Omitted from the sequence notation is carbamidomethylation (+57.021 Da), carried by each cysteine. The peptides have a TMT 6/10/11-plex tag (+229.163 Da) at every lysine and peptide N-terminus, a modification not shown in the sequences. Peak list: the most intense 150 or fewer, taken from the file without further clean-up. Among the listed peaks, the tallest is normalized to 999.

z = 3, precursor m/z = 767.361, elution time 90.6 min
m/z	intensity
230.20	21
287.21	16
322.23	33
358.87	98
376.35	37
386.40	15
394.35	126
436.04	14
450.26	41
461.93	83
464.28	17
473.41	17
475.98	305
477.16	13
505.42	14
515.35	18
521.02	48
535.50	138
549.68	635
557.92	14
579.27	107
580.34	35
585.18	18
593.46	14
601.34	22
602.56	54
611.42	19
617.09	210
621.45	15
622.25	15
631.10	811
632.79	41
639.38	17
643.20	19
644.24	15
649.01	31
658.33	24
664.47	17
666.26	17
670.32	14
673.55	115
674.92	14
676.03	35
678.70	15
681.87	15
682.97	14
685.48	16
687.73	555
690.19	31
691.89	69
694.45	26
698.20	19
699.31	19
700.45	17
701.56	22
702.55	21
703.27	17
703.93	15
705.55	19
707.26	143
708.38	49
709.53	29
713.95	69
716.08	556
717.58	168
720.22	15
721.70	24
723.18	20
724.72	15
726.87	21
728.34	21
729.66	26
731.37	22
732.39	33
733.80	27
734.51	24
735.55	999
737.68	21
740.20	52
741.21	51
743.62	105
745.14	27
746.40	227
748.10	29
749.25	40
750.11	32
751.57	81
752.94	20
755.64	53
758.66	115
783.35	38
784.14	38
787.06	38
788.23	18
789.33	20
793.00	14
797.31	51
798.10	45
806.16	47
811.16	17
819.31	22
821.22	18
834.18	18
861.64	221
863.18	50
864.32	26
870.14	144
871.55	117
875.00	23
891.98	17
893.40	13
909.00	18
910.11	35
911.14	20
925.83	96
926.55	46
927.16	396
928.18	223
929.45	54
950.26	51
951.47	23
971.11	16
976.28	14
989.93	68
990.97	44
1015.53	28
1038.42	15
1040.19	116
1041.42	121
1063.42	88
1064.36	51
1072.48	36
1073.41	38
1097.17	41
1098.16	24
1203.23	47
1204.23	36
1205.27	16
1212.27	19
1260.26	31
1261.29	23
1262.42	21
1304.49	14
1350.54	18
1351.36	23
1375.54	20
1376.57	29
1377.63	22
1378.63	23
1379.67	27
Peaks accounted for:
m/z 358.87: b4++
m/z 394.35: b5++
m/z 475.98: b6++
m/z 549.68: b7++
m/z 579.27: y4+
m/z 580.34: y4+ isotope
m/z 631.10: b8++
m/z 687.73: b9++
m/z 716.08: b4+ or b10++
m/z 787.06: b5+
m/z 788.23: b5+ isotope
m/z 797.31: b11++
m/z 861.64: b12++
m/z 870.14: y6+
m/z 925.83: b13++
m/z 927.16: y7+
m/z 928.18: y7+ isotope
m/z 950.26: b6+
m/z 989.93: b14++
m/z 1040.19: y8+
m/z 1063.42: b15++
m/z 1203.23: y9+
m/z 1204.23: y9+ isotope
m/z 1260.26: b8+
m/z 1261.29: b8+ isotope
Match: FSHDAYFYLGYQEQM(+15.99)R
Match confidence: 99%
Close rivals: none close
Modified residues: oxidation on M15
Molecular formula: C103[13C]4H147N24[15N]O30S
Explained intensity: 47%
Bonds covered: 12 of 15
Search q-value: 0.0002
Organism: Homo sapiens
Observed mass: 2299.061 Da

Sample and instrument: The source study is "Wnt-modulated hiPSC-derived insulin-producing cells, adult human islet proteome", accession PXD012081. Sample organism: Homo sapiens. Conditions of this sample: run type: fraction series; material: hiPSC-derived pancreatic endocrine cells and adult pancreatic islets (mixed in TMT pool); extract: basic pH reversed-phase peptide fraction. Proteins were proteolysed with trypsin. Mass spectrometer Orbitrap Fusion, fragmentation CID. Fragment m/z values are accurate only to about 0.5.